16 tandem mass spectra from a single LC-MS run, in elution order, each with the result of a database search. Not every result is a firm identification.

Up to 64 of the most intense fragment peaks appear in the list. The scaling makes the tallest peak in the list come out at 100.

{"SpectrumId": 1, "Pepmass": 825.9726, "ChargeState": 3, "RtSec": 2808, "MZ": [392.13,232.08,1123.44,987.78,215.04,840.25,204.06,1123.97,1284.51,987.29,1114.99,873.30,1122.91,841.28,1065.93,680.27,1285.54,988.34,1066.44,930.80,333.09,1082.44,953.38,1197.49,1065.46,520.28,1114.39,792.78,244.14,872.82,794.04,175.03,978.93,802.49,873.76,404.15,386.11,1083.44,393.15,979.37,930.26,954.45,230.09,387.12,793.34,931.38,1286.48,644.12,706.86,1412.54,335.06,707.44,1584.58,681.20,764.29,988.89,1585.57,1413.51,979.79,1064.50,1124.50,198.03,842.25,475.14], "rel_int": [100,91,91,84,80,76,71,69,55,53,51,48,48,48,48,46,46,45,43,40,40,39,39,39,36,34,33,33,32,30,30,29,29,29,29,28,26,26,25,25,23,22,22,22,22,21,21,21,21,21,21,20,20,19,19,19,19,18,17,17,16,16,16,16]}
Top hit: AC(cam)N(deam)GVNDC(cam)GDQSDELC(cam)C(cam)KGC(cam)R (0.98)
Chemical formula: C90H146N32O40S5
Intensity explained: 59%
Measured neutral mass: 2474.896 Da
Assignments: 175.03 y1 | 335.06 y2 | 392.13 y3 | 520.28 y4 | 680.27 y5 | 840.25 y6 | 953.38 y7 | 1082.44 y8 | 1197.49 y9 | 1284.51 y10 | 1412.54 y11 | 706.86 y11++ | 764.29 y12++ | 1584.58 y13 | 792.78 y13++ | 873.30 y14++ | 930.80 y15++ | 987.78 y16++ | 1065.46 y18++ | 1122.91 y19++ | 802.49 y20+++ | 232.08 b2 | 404.15 b4 | 978.93 b17++ | 386.11 b4-H2O | 204.06 a2 | 475.14 a5 or b9++ | 1064.50 y8-H2O or b10 | 393.15 y3 13C | 681.20 y5 13C | 841.28 y6 13C | 954.45 y7 13C | 1083.44 y8 13C | 1285.54 y10 13C | 1413.51 y11 13C | 1585.57 y13 13C

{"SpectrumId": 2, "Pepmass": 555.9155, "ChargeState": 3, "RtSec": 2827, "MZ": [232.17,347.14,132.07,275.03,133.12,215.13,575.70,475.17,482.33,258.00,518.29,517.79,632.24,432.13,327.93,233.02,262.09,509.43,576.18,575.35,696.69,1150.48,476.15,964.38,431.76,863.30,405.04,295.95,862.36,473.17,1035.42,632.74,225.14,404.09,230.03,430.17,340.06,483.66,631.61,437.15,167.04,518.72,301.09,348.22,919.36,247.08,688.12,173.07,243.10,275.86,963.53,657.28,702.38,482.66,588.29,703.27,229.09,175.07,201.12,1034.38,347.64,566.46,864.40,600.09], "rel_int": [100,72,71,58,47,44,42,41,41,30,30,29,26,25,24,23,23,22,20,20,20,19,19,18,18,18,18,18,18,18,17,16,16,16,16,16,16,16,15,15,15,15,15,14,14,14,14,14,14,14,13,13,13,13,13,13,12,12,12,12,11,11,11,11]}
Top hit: NC(cam)ELDATC(cam)NIKN(deam)GR (0.98)
Chemical formula: C64H108N22O26S2
Intensity explained: 44%
Measured neutral mass: 1664.725 Da
Assignments: 175.07 y1 | 232.17 y2 | 347.14 y3 | 475.17 y4 | 588.29 y5 | 702.38 y6 | 862.36 y7 | 431.76 y7++ | 963.53 y8 | 482.33 y8++ | 1034.38 y9 | 517.79 y9++ | 575.70 y10++ | 275.03 b2 | 404.09 b3 | 632.24 b5 | 964.38 b8 | 215.13 y2-NH3 | 258.00 b2-NH3 | 247.08 a2

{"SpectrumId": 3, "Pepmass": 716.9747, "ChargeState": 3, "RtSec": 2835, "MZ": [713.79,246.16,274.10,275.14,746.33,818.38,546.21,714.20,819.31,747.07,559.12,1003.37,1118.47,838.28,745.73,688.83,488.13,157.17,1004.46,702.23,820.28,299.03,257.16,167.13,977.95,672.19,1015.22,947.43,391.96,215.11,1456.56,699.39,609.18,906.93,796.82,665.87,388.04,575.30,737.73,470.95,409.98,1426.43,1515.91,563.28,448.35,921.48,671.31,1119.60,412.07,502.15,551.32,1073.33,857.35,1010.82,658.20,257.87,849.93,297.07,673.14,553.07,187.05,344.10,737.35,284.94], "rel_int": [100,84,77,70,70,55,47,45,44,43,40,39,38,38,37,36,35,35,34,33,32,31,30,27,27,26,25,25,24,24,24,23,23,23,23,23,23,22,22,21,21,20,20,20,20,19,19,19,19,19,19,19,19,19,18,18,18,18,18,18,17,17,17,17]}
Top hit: LC(cam)NSPSPQM(ox)N(deam)GKPC(cam)EGEAR (0.90)
Chemical formula: C84H137N27O33S3
Intensity explained: 26%
Measured neutral mass: 2147.902 Da
Assignments: 246.16 y2 | 818.38 y7 | 1003.37 y9 | 502.15 y9++ | 1118.47 y10 | 745.73 y13++ | 838.28 y15++ | 559.12 y15+++ | 274.10 b2 | 388.04 b3 | 157.17 y1-H2O | 1119.60 y10 13C

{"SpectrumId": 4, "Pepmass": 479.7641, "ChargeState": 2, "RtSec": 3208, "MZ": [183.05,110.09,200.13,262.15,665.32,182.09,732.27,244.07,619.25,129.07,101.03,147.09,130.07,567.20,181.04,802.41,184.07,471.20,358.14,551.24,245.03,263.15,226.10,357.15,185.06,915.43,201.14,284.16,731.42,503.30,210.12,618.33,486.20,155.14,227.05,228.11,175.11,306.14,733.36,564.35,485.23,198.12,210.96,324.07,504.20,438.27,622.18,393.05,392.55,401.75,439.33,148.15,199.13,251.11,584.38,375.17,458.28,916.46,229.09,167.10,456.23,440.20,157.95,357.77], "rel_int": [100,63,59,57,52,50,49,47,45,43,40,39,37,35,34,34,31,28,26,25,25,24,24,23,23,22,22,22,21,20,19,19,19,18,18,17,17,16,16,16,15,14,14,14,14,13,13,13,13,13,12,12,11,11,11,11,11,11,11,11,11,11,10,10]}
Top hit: QVLN(deam)QIDK (0.99)
Chemical formula: C41H71N11O15
Intensity explained: 26%
Measured neutral mass: 957.514 Da
Assignments: 147.09 y1 | 262.15 y2 | 375.17 y3 | 503.30 y4 | 618.33 y5 | 731.42 y6 | 456.23 b4 | 584.38 b5 | 129.07 y1-H2O | 485.23 y4-H2O | 210.12 b2-H2O | 324.07 b3-NH3 | 438.27 b4-H2O | 101.03 a1 | 200.13 a2 | 357.15 y3-H2O or y6-H2O++

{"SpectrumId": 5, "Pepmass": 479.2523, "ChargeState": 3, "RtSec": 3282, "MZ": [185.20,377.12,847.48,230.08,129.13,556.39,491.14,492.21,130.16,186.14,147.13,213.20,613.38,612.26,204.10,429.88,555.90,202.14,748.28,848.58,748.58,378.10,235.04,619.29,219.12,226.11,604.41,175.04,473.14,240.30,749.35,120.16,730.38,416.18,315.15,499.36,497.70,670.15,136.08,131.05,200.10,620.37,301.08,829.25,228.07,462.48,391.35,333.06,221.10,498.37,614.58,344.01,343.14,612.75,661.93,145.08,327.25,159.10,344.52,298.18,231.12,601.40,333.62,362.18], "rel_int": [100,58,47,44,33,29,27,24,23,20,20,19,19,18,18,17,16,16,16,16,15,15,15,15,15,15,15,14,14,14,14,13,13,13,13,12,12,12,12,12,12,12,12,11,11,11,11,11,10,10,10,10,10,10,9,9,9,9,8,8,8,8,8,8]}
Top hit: VINDFVEKGTQ(deam)GK (0.99)
Chemical formula: C63H102N16O22
Intensity explained: 34%
Measured neutral mass: 1434.735 Da
Assignments: 147.13 y1 | 204.10 y2 | 491.14 y5 | 619.29 y6 | 847.48 y8 | 497.70 y9++ | 612.26 y11++ | 213.20 b2 | 327.25 b3 | 129.13 y1-H2O | 315.15 y3-H2O | 416.18 y4-H2O | 185.20 a2 | 120.16 immonium F | 848.58 y8 13C

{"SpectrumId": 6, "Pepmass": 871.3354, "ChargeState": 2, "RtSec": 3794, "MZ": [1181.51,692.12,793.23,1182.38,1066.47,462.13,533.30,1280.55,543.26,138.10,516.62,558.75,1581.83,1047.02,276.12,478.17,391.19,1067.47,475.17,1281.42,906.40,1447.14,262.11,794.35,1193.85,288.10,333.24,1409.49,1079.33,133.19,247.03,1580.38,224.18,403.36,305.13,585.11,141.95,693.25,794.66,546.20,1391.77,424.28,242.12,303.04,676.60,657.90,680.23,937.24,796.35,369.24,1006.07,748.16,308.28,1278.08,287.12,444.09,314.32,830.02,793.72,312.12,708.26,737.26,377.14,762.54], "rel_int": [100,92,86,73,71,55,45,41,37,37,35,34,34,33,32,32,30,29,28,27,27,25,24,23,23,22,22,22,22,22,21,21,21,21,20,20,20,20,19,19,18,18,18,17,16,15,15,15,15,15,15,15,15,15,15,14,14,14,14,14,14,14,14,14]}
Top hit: C(cam)N(deam)GEVDC(cam)ITGEDESR (0.99)
Chemical formula: C65H104N20O32S2
Intensity explained: 49%
Measured neutral mass: 1740.656 Da
Assignments: 262.11 y2 | 391.19 y3 | 692.12 y6 | 793.23 y7 | 906.40 y8 | 1066.47 y9 | 1181.51 y10 | 1280.55 y11 | 1409.49 y12 | 1581.83 y14 | 276.12 b2 | 462.13 b4 | 444.09 b4-H2O | 543.26 b5-H2O | 133.19 a1 | 305.13 a3 | 693.25 y6 13C | 1067.47 y9 13C | 1182.38 y10 13C | 1281.42 y11 13C

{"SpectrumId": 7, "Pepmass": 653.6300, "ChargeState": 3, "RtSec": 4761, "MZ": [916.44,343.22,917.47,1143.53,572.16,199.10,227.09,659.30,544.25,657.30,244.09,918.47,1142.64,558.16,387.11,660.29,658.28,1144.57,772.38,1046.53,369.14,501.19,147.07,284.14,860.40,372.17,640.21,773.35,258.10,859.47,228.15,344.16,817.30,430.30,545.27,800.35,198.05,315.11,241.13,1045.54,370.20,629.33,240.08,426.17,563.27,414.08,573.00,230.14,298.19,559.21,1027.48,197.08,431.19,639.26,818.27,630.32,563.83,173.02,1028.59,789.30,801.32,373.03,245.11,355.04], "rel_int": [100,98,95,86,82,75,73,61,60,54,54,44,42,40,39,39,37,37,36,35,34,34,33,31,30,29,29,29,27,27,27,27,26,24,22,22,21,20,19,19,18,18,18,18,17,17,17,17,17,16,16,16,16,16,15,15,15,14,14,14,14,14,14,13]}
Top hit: N(deam)QQEGVC(cam)PEGSIDNSPVK (0.75) or NQ(deam)QEGVC(cam)PEGSIDNSPVK (0.20)
Measured neutral mass: 1957.868 Da
Assignments (first sequence): 147.07 y1 | 343.22 y3 | 544.25 y5 | 659.30 y6 | 772.38 y7 | 859.47 y8 | 916.44 y9 | 1045.54 y10 | 1142.64 y11 | 572.16 y11++ | 244.09 b2 | 372.17 b3 | 501.19 b4 | 558.16 b5 | 657.30 b6 | 817.30 b7 | 1027.48 y10-H2O | 355.04 b3-NH3 | 639.26 b6-H2O | 640.21 b6-NH3 | 789.30 a7 | 430.30 y4 or y8++ | 545.27 y5 13C | 559.21 b5 13C | 818.27 b7 13C

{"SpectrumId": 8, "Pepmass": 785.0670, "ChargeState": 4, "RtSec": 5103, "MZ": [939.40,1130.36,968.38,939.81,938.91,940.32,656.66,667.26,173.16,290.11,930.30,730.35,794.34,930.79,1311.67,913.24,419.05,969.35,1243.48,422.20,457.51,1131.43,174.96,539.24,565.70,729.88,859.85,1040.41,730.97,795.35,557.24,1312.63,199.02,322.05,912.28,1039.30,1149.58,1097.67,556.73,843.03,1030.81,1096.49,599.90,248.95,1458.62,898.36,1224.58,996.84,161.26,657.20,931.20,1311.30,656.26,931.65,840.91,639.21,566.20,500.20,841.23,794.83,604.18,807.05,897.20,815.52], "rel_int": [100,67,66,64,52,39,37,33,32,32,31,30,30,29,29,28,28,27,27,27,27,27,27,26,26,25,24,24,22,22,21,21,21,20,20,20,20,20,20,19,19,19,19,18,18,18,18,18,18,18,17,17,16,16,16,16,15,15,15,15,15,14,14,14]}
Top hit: STC(cam)HNQN(deam)SMSIC(cam)EEFSQQADDKGC(cam)FR (0.55) or STC(cam)HN(deam)QNSMSIC(cam)EEFSQQADDKGC(cam)FR (0.25) or STC(cam)HNQ(deam)NSMSIC(cam)EEFSQQADDKGC(cam)FR (0.15)
Measured neutral mass: 3136.239 Da
Assignments (first sequence): 322.05 y2 | 539.24 y4 | 667.26 y5 | 968.38 y8 | 1096.49 y9 | 1224.58 y10 | 1311.67 y11 | 656.26 y11++ | 1458.62 y12 | 729.88 y12++ | 794.34 y13++ | 938.91 y15++ | 1039.30 y17++ | 422.20 b7++ | 930.30 b8 | 939.81 b24+++ | 912.28 b8-H2O | 913.24 b8-NH3 | 1130.36 b10-H2O | 1243.48 b11-H2O | 174.96 y1 or b3++ | 969.35 y8 13C | 1131.43 b10-H2O 13C | 1312.63 y11 13C

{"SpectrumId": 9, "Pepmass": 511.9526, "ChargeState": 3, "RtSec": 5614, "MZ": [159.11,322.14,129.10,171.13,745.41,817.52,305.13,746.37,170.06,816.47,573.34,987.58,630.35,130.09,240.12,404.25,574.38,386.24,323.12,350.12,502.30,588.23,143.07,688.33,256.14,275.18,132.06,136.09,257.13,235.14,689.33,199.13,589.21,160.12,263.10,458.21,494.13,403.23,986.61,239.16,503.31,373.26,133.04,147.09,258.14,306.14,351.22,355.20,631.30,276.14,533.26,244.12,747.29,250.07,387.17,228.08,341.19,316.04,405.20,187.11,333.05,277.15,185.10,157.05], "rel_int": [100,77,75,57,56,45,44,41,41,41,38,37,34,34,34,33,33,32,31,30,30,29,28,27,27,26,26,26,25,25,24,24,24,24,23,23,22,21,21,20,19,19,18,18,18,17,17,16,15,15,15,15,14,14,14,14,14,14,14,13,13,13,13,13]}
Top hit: WYVVGLAGN(deam)AVQKK (0.70) or WYVVGLAGNAVQ(deam)KK (0.25)
Measured neutral mass: 1532.836 Da
Assignments (first sequence): 147.09 y1 | 275.18 y2 | 403.23 y3 | 502.30 y4 | 573.34 y5 | 688.33 y6 | 745.41 y7 | 373.26 y7++ | 816.47 y8 | 986.61 y10 | 350.12 b2 | 630.35 b12++ | 129.10 y1-H2O | 322.14 a2 | 386.24 b7-H2O++ or y3-NH3 | 136.09 immonium Y | 159.11 immonium W

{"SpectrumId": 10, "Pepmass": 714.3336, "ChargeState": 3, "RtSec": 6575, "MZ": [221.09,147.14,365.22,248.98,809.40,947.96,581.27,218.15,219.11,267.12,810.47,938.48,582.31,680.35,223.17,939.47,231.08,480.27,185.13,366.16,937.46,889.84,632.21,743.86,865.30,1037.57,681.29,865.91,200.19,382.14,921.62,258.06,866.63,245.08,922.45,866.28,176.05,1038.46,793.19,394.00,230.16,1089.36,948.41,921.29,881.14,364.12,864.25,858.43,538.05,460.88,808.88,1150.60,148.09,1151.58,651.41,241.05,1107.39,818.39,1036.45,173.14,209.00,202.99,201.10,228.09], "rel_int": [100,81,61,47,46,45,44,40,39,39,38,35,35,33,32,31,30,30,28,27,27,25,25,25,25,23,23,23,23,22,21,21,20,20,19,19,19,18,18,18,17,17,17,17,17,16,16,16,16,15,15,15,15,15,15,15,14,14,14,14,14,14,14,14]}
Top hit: C(cam)SYDEHAKLVQ(deam)EVTDFAK (0.85) or something unlisted (0.15)
Chemical formula: C93H141N23O33S
Intensity explained: 34%
Measured neutral mass: 2139.979 Da
Assignments: 147.14 y1 | 218.15 y2 | 365.22 y3 | 480.27 y4 | 581.27 y5 | 680.35 y6 | 809.40 y7 | 938.48 y8 | 1037.57 y9 | 1150.60 y10 | 743.86 y13++ | 808.88 y14++ | 865.91 y15++ | 947.96 y16++ | 632.21 y16+++ | 1038.46 y9 13C

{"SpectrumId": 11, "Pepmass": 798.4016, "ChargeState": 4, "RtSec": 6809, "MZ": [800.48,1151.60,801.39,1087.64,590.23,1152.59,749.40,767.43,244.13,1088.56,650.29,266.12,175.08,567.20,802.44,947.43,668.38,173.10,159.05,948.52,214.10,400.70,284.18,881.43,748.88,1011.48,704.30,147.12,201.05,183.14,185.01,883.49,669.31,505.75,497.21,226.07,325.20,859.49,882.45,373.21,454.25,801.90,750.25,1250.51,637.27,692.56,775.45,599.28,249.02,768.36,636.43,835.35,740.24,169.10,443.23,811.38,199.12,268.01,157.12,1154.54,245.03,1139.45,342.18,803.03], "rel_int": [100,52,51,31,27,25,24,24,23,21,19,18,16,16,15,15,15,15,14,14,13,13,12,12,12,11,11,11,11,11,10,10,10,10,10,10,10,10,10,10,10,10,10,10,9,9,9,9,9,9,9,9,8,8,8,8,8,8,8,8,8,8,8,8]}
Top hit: HQSTITVNEEGTQAAAVTTVGFM(ox)PLSTQVR picked at isotope +1 (0.99)
Chemical formula: C135H221N39O48S
Intensity explained: 56%
Measured neutral mass: 3189.577 Da (M+1 peak)
Assignments: 175.08 y1 | 590.23 y5 | 800.48 y7 | 400.70 y7++ | 947.43 y8 | 1151.60 y10 | 1250.51 y11 | 266.12 b2 | 454.25 b4 | 567.20 b5 | 284.18 b5++ | 668.38 b6 | 767.43 b7 | 881.43 b8 | 505.75 b9++ | 1139.45 b10 | 748.88 b14++ | 157.12 y1-H2O | 650.29 b6-H2O | 749.40 b7-H2O | 775.45 b15-H2O++ | 325.20 a3 | 750.25 b7-H2O 13C | 768.36 b7 13C | 801.39 y7 13C | 1152.59 y10 13C

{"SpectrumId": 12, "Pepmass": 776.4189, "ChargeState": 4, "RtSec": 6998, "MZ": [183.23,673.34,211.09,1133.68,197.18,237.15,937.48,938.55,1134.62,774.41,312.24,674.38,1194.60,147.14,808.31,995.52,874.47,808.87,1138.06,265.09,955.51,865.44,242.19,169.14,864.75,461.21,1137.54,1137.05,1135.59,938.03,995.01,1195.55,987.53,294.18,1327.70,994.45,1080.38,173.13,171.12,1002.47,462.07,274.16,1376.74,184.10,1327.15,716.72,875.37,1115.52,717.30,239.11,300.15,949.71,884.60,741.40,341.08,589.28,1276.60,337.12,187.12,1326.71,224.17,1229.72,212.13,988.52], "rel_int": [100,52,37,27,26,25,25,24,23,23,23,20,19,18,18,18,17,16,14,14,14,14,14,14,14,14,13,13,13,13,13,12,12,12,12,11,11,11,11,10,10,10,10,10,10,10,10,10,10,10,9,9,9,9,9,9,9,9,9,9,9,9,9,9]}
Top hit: KIPITYNN(deam)GILFIHTDKPVYTPDQSVK (0.85) or something unlisted (0.15)
Chemical formula: C144H224N34O42
Intensity explained: 32%
Measured neutral mass: 3101.646 Da
Assignments: 147.14 y1 | 461.21 y4 | 673.34 y6 | 774.41 y7 | 937.48 y8 | 1133.68 y10 | 1376.74 y12 | 864.75 y15++ | 938.03 y16++ | 995.01 y17++ | 1137.05 y20++ | 1194.60 y21++ | 242.19 b2 | 1002.47 b9 | 224.17 b2-H2O | 1115.52 b10 or y10-H2O | 674.38 y6 13C | 1134.62 y10 13C

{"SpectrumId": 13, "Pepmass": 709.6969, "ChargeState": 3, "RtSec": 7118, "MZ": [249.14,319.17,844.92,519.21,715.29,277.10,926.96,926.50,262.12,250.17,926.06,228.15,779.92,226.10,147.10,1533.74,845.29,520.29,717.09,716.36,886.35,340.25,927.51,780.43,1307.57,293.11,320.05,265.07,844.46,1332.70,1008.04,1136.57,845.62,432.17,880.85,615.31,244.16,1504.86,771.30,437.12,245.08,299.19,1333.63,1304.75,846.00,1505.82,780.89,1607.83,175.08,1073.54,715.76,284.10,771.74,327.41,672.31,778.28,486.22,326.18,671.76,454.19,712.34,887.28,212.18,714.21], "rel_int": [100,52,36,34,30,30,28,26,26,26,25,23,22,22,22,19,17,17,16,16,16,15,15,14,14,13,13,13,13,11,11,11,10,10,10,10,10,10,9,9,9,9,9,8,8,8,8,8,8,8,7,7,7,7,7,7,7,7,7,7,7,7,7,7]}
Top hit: LYYEESLRPNFPVSIGN(deam)K (0.99)
Chemical formula: C98H147N23O30
Intensity explained: 40%
Measured neutral mass: 2126.069 Da
Assignments: 147.10 y1 | 262.12 y2 | 319.17 y3 | 432.17 y4 | 519.21 y5 | 1073.54 y10 | 615.31 y11++ | 671.76 y12++ | 715.76 y13++ | 779.92 y14++ | 844.92 y15++ | 926.06 y16++ | 277.10 b2 | 244.16 y2-H2O | 249.14 a2

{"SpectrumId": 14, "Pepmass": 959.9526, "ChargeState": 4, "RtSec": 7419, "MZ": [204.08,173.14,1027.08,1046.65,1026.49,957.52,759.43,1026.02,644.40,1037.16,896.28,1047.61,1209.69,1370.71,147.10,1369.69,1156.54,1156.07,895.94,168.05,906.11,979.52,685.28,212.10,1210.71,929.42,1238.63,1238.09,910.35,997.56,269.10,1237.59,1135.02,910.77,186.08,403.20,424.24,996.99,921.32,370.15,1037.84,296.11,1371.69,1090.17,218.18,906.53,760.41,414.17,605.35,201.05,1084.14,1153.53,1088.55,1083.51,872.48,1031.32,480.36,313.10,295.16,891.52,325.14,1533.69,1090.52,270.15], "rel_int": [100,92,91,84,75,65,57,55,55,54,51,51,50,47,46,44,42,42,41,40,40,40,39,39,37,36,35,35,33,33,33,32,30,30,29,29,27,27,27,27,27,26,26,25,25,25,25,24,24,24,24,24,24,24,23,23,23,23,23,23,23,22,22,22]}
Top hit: SLGPNTC(cam)SSN(deam)GSSLYFIHGPNLYC(cam)YSSIDKLNAAK (0.60) or SLGPNTC(cam)SSNGSSLYFIHGPN(deam)LYC(cam)YSSIDKLNAAK (0.20) or SLGPN(deam)TC(cam)SSNGSSLYFIHGPNLYC(cam)YSSIDKLNAAK (0.10)
Measured neutral mass: 3835.781 Da
Assignments (first sequence): 147.10 y1 | 218.18 y2 | 403.20 y4 | 644.40 y6 | 759.43 y7 | 872.48 y8 | 480.36 y9++ | 1046.65 y10 | 1209.69 y11 | 605.35 y11++ | 1369.69 y12 | 957.52 y17++ | 1026.49 y18++ | 1156.54 y20++ | 1238.09 y21++ | 921.32 y24+++ | 1090.17 y29+++ | 201.05 b2 | 1153.53 b22++ | 173.14 a2 | 760.41 y7 13C | 1047.61 y10 13C | 1210.71 y11 13C | 1370.71 y12 13C

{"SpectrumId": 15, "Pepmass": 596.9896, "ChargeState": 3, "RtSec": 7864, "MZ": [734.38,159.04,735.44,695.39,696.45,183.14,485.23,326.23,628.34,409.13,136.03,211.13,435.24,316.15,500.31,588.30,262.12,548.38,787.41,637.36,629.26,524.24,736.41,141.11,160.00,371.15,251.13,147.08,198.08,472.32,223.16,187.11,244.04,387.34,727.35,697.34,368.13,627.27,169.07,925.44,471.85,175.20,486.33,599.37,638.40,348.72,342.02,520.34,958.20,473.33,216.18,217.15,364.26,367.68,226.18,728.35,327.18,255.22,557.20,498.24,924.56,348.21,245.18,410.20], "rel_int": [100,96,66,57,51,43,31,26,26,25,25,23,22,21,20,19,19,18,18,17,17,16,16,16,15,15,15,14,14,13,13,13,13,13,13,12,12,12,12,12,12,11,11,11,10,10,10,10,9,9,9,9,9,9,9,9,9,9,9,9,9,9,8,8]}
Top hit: APFALQVNTLPLN(deam)FDK (0.98)
Chemical formula: C84H129N19O24
Intensity explained: 27%
Measured neutral mass: 1787.947 Da
Assignments: 147.08 y1 | 262.12 y2 | 409.13 y3 | 524.24 y4 | 637.36 y5 | 734.38 y6 | 367.68 y6++ | 169.07 b2 | 316.15 b3 | 500.31 b5 | 628.34 b6 | 727.35 b7 | 471.85 b9++ | 141.11 a2 | 410.20 y3 13C

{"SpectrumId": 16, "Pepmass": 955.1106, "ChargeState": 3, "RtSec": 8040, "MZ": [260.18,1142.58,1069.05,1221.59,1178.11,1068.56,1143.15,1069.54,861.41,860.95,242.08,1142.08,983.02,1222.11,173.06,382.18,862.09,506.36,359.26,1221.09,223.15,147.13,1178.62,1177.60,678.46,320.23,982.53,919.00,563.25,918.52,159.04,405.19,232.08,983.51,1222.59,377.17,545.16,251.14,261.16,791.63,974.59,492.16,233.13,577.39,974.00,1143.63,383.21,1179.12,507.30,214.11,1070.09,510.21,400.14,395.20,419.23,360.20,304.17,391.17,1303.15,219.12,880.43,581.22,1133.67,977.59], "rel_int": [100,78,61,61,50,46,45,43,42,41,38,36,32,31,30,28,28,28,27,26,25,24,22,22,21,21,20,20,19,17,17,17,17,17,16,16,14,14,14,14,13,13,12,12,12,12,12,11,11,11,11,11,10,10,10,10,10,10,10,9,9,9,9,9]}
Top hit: DGSYSAFGDQN(deam)GEREGNTWLTAFVLK (0.80) or DGSYSAFGDQNGEREGN(deam)TWLTAFVLK (0.10)
Measured neutral mass: 2862.310 Da
Assignments (first sequence): 147.13 y1 | 260.18 y2 | 359.26 y3 | 506.36 y4 | 577.39 y5 | 678.46 y6 | 791.63 y7 | 977.59 y8 | 861.41 y15++ | 918.52 y16++ | 982.53 y17++ | 1068.56 y19++ | 1142.08 y20++ | 1177.60 y21++ | 1221.59 y22++ | 173.06 b2 | 510.21 b5 | 581.22 b6 | 242.08 b3-H2O | 405.19 b4-H2O | 492.16 b5-H2O | 563.25 b6-H2O | 232.08 a3 | 395.20 a4 | 159.04 immonium W | 507.30 y4 13C

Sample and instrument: Taxonomy: Mus musculus. The protease used was trypsin. The fragment scans are low resolution (about ±0.5 m/z).